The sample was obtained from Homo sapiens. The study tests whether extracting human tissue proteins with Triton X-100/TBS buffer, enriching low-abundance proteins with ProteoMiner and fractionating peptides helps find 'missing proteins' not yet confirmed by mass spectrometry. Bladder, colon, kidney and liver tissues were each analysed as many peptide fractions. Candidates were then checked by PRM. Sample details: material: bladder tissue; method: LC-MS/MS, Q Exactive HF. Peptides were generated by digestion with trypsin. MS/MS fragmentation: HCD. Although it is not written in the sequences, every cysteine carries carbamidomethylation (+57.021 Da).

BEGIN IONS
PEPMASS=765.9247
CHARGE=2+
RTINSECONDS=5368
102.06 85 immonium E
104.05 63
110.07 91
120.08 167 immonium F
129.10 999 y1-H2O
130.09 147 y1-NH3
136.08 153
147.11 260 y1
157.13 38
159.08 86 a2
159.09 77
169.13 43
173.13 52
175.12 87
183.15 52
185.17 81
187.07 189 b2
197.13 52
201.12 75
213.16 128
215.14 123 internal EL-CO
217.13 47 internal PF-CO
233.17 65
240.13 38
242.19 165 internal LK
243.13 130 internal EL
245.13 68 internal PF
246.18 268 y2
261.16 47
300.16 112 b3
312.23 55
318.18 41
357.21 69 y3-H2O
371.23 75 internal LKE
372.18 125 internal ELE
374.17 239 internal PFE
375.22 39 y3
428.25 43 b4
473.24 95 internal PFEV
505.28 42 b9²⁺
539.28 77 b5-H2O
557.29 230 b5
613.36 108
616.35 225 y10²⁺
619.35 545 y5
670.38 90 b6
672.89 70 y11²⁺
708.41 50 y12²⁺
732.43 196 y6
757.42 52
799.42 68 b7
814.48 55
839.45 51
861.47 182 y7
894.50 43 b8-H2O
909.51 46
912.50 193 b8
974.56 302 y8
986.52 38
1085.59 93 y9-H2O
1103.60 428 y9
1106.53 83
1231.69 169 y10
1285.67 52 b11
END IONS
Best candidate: DALKELELPFEVK (0.99)
PTMs: none
Chemical formula: C71H115N15O22
Bond coverage: 12 of 12
Protein match: Intermembrane lipid transfer protein VPS13D (VPS13D, Q5THJ4)
Stretches of unproven order: none